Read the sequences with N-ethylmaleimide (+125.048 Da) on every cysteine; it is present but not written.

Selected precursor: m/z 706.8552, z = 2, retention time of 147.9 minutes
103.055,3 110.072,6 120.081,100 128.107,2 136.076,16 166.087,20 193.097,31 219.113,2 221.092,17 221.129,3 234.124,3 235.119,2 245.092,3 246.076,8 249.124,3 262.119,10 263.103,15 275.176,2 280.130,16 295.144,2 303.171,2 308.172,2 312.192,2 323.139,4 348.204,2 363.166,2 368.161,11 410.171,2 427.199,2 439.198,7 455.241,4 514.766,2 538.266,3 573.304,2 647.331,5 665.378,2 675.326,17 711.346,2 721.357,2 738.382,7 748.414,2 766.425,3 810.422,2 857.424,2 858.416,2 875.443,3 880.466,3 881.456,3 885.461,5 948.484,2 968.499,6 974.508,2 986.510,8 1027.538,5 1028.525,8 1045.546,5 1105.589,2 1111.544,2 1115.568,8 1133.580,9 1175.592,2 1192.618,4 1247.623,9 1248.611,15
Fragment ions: imm(H) = 110.072, imm(F) = 120.081, imm(Y) = 136.076, y1 = 166.087, a2 = 193.097, int(FA) = 219.113, b2 = 221.092, int(TF-CO) = 221.129, int(HP) = 235.119, int(TF) = 249.124, y2-H2O = 262.119, y2-NH3 = 263.103, y2 = 280.130, int(AVH) = 308.172, int(PLT) = 312.192, int(HPL) = 348.204, int(TFN) = 363.166, b3 = 368.161, y3-NH3 = 410.171, y3 = 427.199, b4 = 439.198, int(FAVH) = 455.241, y9-NH3^2 = 514.766, b5 = 538.266, int(PLTFN) = 573.304, a6 = 647.331, b6 = 675.326, y6-NH3 = 721.357, y6 = 738.382, y7-H2O = 857.424, y7-NH3 = 858.416, y7 = 875.443, b8 = 885.461, b9-H2O = 968.499, y8 = 974.508, b9 = 986.510, y9-H2O = 1027.538, y9-NH3 = 1028.525, y9 = 1045.546, a10 = 1105.589, b10-H2O = 1115.568, b10 = 1133.580, y10-NH3 = 1175.592, y10 = 1192.618, b11 = 1247.623
Suggested sequence: GYFAVHPLTFNF [0.99]
Modifications: none
Share of listed intensity explained: 86%
Neutral mass: 1411.696 Da

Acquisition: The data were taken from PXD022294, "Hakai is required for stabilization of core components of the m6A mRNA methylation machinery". The sample under study is from Drosophila melanogaster. Experimental condition: strain: S2R+; material: cells; silac mix: Hakai knockdown (heavy) vs lacZ control knockdown (light), forward. Digest: trypsin. Run on Q Exactive Plus, fragmented with HCD.